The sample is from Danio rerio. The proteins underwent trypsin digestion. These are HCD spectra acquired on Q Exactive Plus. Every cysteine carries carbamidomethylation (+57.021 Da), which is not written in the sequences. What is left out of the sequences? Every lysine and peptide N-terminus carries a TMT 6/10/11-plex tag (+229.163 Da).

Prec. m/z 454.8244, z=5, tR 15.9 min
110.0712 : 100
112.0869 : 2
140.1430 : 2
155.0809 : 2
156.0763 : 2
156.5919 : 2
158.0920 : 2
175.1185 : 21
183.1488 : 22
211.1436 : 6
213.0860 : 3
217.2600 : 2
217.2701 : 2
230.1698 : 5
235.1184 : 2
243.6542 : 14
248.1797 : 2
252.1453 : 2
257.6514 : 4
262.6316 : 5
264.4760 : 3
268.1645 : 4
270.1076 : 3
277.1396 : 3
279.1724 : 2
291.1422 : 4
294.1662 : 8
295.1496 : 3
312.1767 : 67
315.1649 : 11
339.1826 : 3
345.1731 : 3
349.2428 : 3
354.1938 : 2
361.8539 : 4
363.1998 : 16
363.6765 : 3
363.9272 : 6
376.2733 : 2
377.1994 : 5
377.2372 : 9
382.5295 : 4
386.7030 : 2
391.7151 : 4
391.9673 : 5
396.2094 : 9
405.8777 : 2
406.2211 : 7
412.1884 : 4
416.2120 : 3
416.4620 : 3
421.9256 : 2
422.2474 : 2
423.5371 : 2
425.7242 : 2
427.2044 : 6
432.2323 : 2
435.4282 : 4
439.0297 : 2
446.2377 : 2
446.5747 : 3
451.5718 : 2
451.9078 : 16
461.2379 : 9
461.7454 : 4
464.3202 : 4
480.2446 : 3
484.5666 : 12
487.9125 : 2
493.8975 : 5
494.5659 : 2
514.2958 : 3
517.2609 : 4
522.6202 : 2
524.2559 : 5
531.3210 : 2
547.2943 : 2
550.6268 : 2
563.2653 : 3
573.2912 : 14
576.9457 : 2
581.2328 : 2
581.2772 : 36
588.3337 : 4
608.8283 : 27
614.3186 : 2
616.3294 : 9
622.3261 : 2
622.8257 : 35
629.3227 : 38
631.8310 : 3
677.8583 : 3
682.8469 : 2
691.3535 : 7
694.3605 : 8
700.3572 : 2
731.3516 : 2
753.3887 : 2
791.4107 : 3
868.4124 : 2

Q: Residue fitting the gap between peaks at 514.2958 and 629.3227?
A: gap=115.0269; residue=aspartate (D); residue mass=115.0269

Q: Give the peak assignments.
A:
ion	m/z
y1 +R	175.1185
y2 +H	312.1767
y2^2	156.5919
y3 +D	427.2044
y4 +P	524.2559
y4^2	262.6316
y5 +G	581.2772
y5^2	291.1422
y6 +L	694.3605
y7 +P	791.4107
y7^2	396.2094
y7^3	264.4760
b1 +F	377.2372
b2 +H	514.2958
b2^2	257.6514
b3 +D	629.3227
b3^2	315.1649
b5^2 +HR	461.7454
b10^3	493.8975
y1-17	158.0920
y2-18	294.1662
y2-17	295.1496
y5-18	563.2653
b8-98^2	573.2912
b9-98^2	622.8257
b10-98^2	691.3535
a1	349.2428
internal PG	155.0809
internal PL-28	183.1488
internal PL	211.1436
internal PD	213.0860
internal HP	235.1184
internal PLG	268.1645
internal GPD	270.1076
internal PLGPD	480.2446
imm(H)	110.0712
imm(R-17)	112.0869
whole tag	230.1698

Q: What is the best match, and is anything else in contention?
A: FHDHRPGS(+79.97)VHPLGPDHR
Reliability: high

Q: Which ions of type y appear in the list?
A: y1, y2, y3, y4, y5, y6 and y7.